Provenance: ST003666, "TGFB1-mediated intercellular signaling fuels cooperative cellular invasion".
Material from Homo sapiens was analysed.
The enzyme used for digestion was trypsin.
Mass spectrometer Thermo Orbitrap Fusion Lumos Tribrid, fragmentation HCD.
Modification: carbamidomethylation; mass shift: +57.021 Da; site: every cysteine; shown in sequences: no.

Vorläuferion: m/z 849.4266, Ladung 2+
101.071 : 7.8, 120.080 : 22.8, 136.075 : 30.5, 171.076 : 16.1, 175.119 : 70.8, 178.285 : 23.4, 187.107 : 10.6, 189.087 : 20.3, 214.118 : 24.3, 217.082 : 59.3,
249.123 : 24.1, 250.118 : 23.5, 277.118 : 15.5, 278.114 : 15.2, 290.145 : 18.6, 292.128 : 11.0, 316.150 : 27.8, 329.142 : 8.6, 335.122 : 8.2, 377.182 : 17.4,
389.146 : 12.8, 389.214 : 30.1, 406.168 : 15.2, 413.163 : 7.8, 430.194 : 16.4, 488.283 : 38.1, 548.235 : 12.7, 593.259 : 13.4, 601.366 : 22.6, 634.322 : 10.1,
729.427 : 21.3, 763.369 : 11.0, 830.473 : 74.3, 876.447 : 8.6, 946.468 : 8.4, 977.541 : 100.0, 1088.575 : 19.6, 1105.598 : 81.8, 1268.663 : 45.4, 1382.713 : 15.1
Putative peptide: TDVNYQFTQIVVDR (very strong)
PTMs: none
Bonds covered: 12 of 13
Protein match: Semaphorin-3A (SEMA3A, Q14563)
Observed mass: 1696.839 Da
Stretches of unproven order: T1-D2
Assigned peaks: 175.119 [y1 +R]; 290.145 [y2 +D]; 389.214 [y3 +V]; 488.283 [y4 +V]; 601.366 [y5 +I]; 729.427 [y6 +Q]; 830.473 [y7 +T]; 977.541 [y8 +F]; 1105.598 [y9 +Q]; 1268.663 [y10 +Y]; 1382.713 [y11 +N]; 217.082 [b2 +TD]; 316.150 [b3 +V]; 430.194 [b4 +N]; 593.259 [b5 +Y]; 1088.575 [y9-NH3]; 413.163 [b4-NH3]; 189.087 [a2]; 214.118 [internal-VN]; 249.123 [internal-FT]; 250.118 [internal-NY-CO]; 278.114 [internal-NY]; 292.128 [internal-YQ]; 377.182 [internal-VNY]; 101.071 [immonium Q]; 120.080 [immonium F]; 136.075 [immonium Y]